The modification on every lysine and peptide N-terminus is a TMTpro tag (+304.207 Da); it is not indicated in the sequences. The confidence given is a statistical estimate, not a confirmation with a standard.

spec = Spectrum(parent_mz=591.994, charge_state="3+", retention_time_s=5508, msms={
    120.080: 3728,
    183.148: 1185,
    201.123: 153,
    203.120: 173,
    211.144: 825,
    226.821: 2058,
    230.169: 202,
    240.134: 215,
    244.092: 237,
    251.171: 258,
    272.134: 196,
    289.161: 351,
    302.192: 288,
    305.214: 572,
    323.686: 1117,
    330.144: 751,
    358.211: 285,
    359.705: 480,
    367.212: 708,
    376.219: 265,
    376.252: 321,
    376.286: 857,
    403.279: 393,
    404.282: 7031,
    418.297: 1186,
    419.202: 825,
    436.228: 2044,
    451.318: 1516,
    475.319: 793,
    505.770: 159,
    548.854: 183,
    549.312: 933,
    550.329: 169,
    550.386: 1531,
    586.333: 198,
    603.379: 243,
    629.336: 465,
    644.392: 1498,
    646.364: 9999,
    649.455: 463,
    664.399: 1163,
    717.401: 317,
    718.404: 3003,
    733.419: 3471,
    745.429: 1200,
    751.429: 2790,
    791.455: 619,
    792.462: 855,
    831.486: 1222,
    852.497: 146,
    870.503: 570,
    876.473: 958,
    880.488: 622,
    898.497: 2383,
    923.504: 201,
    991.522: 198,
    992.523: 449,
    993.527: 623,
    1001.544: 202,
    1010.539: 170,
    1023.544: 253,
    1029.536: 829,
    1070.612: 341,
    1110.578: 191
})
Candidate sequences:
* VPYSFMVPIFGGR - 70%
* VPYSFMVPLFGGR - 30%
Mass alone cannot separate the I and L versions.
Observed mass: 1772.960 Da
Ions assigned under the best match: 120.080 [imm(F)], 183.148 [int PI-CO], 211.144 [int PI], 272.134 [y3-NH3+], 289.161 [y3+], 305.214 [cleaved tag], 323.686 [y6++], 358.211 [int PIF], 376.286 [a1+], 404.282 [b1+], 419.202 [y4-NH3+], 436.228 [y4+], 549.312 [y5+], 629.336 [y6-NH3+], 646.364 [y6+], 664.399 [b3+], 733.419 [b4-H2O+], 745.429 [y7+], 751.429 [b4+], 870.503 [a5+], 876.473 [y8+], 880.488 [b5-H2O+], 898.497 [b5+], 1001.544 [a6+], 1023.544 [y9+], 1029.536 [b6+], 1110.578 [y10+]

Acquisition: Protease used: trypsin. Mass spectrometer used: Orbitrap Fusion Lumos.